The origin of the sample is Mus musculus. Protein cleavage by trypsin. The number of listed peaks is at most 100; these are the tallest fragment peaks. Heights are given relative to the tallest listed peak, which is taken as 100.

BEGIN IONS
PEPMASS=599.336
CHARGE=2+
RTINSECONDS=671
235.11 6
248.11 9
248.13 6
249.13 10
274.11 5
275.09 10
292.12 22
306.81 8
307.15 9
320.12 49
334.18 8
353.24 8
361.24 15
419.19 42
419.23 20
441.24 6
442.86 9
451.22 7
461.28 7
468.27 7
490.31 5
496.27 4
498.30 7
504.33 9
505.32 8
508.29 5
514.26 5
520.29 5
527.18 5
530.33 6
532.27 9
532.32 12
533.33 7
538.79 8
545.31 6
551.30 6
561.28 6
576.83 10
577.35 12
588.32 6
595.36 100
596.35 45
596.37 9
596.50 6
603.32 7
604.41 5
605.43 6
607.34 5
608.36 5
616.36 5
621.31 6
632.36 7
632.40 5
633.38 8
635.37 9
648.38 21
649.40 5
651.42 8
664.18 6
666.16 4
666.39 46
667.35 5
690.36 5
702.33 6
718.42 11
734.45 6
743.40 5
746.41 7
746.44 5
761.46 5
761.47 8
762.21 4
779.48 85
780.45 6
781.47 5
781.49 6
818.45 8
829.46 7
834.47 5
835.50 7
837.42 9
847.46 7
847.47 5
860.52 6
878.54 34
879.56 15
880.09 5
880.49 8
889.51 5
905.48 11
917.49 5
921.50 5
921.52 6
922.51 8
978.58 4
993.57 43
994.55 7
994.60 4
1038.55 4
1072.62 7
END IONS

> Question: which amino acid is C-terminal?
Lysine, K.

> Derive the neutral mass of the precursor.
By the relation M = (m/z − 1.00728) × 2, M is 1196.657 Da.

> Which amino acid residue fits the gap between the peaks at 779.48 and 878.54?
Peak-to-peak difference 99.06; matches valine (V), residue mass 99.07.

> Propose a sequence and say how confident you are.
[+57.0215]-FDVLAPHLTK
Assignment confidence: good

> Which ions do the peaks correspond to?
y4 498.30 | y5 595.36 | y6 666.39 | y7 779.48 | y8 878.54 | y9 993.57 | b3 419.19 | b4 532.27 | b5 603.32 | b7 837.42 | y5-H2O 577.35 | y6-H2O 648.38 | y7-H2O 761.47 | y8-H2O 860.52 | b4-H2O 514.26

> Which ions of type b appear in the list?
b3, b4, b5 and b7.

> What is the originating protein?
Unconventional myosin-XVIIIa (Myo18a, Q9JMH9), residues 1121 to 1130.

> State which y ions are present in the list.
y4, y5, y6, y7, y8 and y9.

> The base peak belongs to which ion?
The ion y5 accounts for m/z 595.36: the last 5 residues (PHLTK), charge 1+.